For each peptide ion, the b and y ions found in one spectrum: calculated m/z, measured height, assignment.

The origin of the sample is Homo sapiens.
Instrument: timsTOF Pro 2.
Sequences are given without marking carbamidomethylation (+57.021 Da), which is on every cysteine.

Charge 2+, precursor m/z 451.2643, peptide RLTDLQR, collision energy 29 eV
peak(270.192, 31) [b2]  peak(371.240, 6) [b3]  peak(416.262, 55) [y3]  peak(486.267, 100) [b4]  peak(531.289, 52) [y4]  peak(599.351, 54) [b5]  peak(632.336, 78) [y5]  peak(727.410, 16) [b6]
peak(745.420, 39) [y6]

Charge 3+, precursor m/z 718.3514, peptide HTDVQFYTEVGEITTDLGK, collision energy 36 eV
peak(239.114, 14) [b2]  peak(291.138, 59) [b5++]  peak(354.141, 51) [b3]  peak(364.672, 59) [b6++]  peak(432.245, 77) [y4]  peak(446.203, 30) [b7++]  peak(453.209, 38) [b4]  peak(496.727, 75) [b8++]
peak(533.293, 27) [y5]  peak(581.268, 100) [b5]  peak(634.341, 63) [y6]  peak(728.336, 32) [b6]  peak(747.425, 42) [y7]  peak(876.467, 28) [y8]  peak(891.400, 28) [b7]  peak(933.489, 42) [y9]
peak(992.447, 36) [b8]  peak(1032.557, 12) [y10]  peak(1121.490, 14) [b9]  peak(1161.600, 38) [y11]  peak(1262.647, 58) [y12]

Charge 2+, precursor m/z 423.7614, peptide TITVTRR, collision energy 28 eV
peak(316.187, 53) [b3]  peak(331.220, 54) [y2]  peak(415.255, 63) [b4]  peak(432.268, 76) [y3]  peak(516.303, 30) [b5]  peak(531.336, 74) [y4]  peak(632.384, 100) [y5]  peak(672.404, 24) [b6]
peak(745.468, 44) [y6]

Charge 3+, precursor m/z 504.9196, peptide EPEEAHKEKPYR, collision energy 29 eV
peak(435.235, 36) [y3]  peak(479.267, 65) [y7++]  peak(563.330, 100) [y4]  peak(579.307, 51) [y9++]  peak(643.828, 21) [y10++]  peak(669.820, 79) [b11++]  peak(692.373, 90) [y5]  peak(820.468, 94) [y6]

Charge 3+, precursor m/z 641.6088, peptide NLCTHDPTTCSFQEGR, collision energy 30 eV
peak(318.659, 39) [y5++]  peak(361.183, 40) [y3]  peak(419.679, 23) [b7++]  peak(442.190, 48) [y7++]  peak(470.203, 32) [b8++]  peak(489.213, 41) [b4]  peak(489.242, 9) [y4]  peak(492.714, 19) [y8++]
peak(591.764, 28) [y10++]  peak(636.310, 25) [y5]  peak(717.792, 34) [b12++]  peak(717.807, 41) [y12++]  peak(723.342, 100) [y6]  peak(741.298, 16) [b6]  peak(848.346, 44) [y14++]  peak(883.373, 62) [y7]
peak(939.399, 29) [b8]  peak(984.420, 36) [y8]  peak(1040.447, 30) [b9]  peak(1182.521, 19) [y10]  peak(1200.477, 11) [b10]  peak(1297.548, 20) [y11]

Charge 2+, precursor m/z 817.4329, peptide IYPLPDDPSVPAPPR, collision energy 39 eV
peak(277.155, 22) [b2]  peak(369.224, 39) [y3]  peak(374.207, 59) [b3]  peak(487.292, 72) [b4]  peak(537.314, 100) [y5]  peak(636.383, 19) [y6]  peak(723.415, 62) [y7]  peak(814.398, 18) [b7]
peak(820.468, 80) [y8]  peak(935.495, 18) [y9]  peak(1050.521, 37) [y10]  peak(1097.551, 9) [b10]  peak(1147.574, 84) [y11]  peak(1260.658, 47) [y12]  peak(1357.711, 40) [y13]  peak(1459.747, 21) [b14]

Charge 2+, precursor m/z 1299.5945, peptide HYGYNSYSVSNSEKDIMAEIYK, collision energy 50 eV
peak(552.303, 62) [y4]  peak(623.340, 32) [y5]  peak(635.257, 74) [b5]  peak(754.380, 100) [y6]  peak(867.464, 42) [y7]  peak(1071.453, 32) [b9]

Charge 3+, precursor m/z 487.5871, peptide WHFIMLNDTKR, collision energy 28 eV
peak(324.146, 100) [b2]  peak(404.262, 19) [y3]  peak(471.214, 48) [b3]  peak(519.289, 20) [y4]  peak(529.250, 60) [b8++]  peak(569.308, 34) [y9++]  peak(584.298, 59) [b4]  peak(633.331, 26) [y5]
peak(637.837, 12) [y10++]  peak(715.338, 56) [b5]  peak(746.416, 13) [y6]  peak(877.456, 28) [y7]  peak(990.540, 33) [y8]

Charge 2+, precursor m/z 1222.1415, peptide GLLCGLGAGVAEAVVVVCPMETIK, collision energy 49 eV
peak(260.197, 23) [y2]  peak(361.245, 69) [y3]  peak(444.228, 70) [b4]  peak(490.287, 35) [y4]  peak(501.249, 66) [b5]  peak(614.333, 43) [b6]  peak(671.354, 59) [b7]  peak(718.380, 41) [y6]
peak(742.392, 54) [b8]  peak(799.413, 15) [b9]  peak(878.411, 68) [y7]  peak(898.482, 100) [b10]  peak(969.519, 15) [b11]  peak(977.479, 53) [y8]  peak(1076.548, 59) [y9]  peak(1098.561, 66) [b12]
peak(1169.598, 61) [b13]  peak(1175.616, 45) [y10]  peak(1268.667, 36) [b14]  peak(1274.685, 14) [y11]  peak(1345.722, 84) [y12]  peak(1367.735, 15) [b15]  peak(1466.804, 72) [b16]  peak(1474.764, 38) [y13]
peak(1545.802, 76) [y14]  peak(1565.872, 15) [b17]  peak(1644.870, 35) [y15]